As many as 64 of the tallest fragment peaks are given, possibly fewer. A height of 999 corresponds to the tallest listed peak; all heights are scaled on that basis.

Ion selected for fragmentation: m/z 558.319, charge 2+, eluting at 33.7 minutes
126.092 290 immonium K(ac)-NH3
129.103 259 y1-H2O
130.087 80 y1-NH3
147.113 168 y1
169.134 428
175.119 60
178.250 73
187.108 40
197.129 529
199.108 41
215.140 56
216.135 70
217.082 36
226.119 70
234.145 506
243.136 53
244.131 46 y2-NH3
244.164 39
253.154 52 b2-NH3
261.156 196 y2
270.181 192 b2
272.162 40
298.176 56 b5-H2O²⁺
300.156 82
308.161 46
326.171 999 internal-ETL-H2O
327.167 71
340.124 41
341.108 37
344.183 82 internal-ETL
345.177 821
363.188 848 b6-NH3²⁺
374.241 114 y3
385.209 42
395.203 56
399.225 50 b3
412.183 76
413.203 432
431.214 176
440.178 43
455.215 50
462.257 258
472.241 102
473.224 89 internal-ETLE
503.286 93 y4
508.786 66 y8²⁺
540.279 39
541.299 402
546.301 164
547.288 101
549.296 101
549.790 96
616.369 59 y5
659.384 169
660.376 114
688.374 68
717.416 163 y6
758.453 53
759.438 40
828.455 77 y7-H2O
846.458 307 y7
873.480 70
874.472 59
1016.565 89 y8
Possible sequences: {"VK(ac)ETLEINK": "90%"}
Modifications: acetylation on K2; Elemental formula: C49H86N12O17; Monoisotopic mass: 1114.6234 Da; From protein: Xylose isomerase (Moth_2026, Q2RGW7); Observed mass: 1114.623 Da; Residues whose order the peaks leave open: none

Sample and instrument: Sample organism: Moorella thermoacetica ATCC 39073. Sample conditions: strain: ATCC 39073. Peptides were produced with trypsin as the protease. The instrument in this experiment was Orbitrap Fusion Lumos; ions were fragmented by HCD.